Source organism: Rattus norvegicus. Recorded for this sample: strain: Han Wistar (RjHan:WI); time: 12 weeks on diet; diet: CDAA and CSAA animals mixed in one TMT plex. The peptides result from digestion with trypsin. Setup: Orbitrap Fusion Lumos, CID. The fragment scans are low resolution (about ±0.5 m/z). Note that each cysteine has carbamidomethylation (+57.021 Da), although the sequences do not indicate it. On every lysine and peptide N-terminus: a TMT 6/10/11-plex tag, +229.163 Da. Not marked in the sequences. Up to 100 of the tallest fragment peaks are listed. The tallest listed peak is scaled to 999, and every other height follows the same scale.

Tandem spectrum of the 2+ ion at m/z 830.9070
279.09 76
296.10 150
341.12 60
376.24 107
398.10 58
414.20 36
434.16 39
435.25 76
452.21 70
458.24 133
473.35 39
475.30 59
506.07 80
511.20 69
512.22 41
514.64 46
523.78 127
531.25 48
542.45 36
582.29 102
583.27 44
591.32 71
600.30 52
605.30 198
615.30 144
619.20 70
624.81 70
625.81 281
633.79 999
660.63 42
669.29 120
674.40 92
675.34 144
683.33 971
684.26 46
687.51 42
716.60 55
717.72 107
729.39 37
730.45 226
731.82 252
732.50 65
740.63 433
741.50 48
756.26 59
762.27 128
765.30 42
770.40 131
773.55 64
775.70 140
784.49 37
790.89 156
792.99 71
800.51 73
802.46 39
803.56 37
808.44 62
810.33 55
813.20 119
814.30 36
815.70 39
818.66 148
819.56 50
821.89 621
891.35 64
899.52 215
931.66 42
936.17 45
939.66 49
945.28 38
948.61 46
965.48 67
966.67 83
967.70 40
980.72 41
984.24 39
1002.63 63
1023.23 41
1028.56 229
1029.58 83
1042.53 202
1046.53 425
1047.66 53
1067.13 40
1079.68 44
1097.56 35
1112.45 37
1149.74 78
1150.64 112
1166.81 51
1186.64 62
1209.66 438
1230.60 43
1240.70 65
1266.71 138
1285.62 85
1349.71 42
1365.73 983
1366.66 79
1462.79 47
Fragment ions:
m/z 296.10: y2 +NY
m/z 452.21: y4 +GV
m/z 615.30: y5 +Y
m/z 762.27: y6 +M[Oxidation]
m/z 891.35: y7 +E
m/z 542.45: b3 +IAQ
m/z 770.40: b5 +DL
m/z 899.52: b6 +E
m/z 1046.53: b7 +M[Oxidation]
m/z 1209.66: b8 +Y
m/z 1266.71: b9 +G
m/z 1365.73: b10 +V
m/z 279.09: y2-NH3
m/z 435.25: y4-NH3
m/z 1230.60: y10-NH3
m/z 1028.56: b7-H2O
m/z 1462.79: b11-NH3
m/z 821.89: parent-H2O^2
m/z 1029.58: b7-H2O+i
m/z 1047.66: b7+i
m/z 1366.66: b10+i
Best match: IAQDLEM[Oxidation]YGVNY
Reliability: firm, 99%
PTMs: oxidation on M7; Molecular formula: C71[13C]4H114N15[15N]O24S; Calculated mass: 1659.8017 Da; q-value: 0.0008; Neutral mass: 1659.799 Da; Order taken from the database: I1-Q3, D4-L5, N11-Y12